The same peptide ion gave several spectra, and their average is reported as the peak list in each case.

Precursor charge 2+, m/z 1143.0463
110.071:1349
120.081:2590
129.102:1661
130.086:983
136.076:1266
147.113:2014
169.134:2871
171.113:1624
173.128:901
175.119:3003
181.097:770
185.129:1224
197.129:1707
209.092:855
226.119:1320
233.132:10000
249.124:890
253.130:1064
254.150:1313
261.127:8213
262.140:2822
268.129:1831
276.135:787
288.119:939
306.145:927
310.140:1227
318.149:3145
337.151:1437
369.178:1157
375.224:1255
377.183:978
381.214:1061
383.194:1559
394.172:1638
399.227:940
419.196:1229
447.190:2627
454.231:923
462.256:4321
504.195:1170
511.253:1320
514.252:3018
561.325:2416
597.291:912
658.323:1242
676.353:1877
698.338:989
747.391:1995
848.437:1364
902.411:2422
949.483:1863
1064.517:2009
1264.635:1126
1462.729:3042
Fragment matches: imm F = 120.08; y1-H2O+ = 129.10; y1-NH3+ = 130.09; y1+ = 147.11; internal LG = 171.11; b2-CH4SO+ = 197.13; a2+ = 233.13; internal FT = 249.12; b3-CH4SO+ = 254.15; b2+ = 261.13; y2+ = 262.14; internal AGF = 276.14; internal TAD = 288.12; internal GFT = 306.15; b3+ = 318.15; y3+ = 375.22; internal AGFT = 377.18; b4-CH4SO+ = 383.19; internal PTSI = 399.23; a4+ = 419.20; b4+ = 447.19; b5-CH4SO+ = 454.23; y4+ = 462.26; b6-CH4SO+ = 511.25; internal PTSID = 514.25; y5+ = 561.33; b7-CH4SO+ = 658.32; y6+ = 676.35; y7+ = 747.39; y8+ = 848.44; b9-H2O+ = 902.41; y9+ = 949.48; y10+ = 1064.52; y12+ = 1264.64; y14+ = 1462.73
Ranked matches:
1. M[Oxidation]LGEAGFTPTSIDTTADVSLDK (confidence 99%)
PTMs: oxidation on M1 | Molecular formula: C97H157N23O38S | Explained intensity: 75% | Protein: Peroxiredoxin OsmC (osmC, P0C0L2) | Organism: Escherichia coli

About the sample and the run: The material is from Escherichia coli. Fragmentation technique: HCD.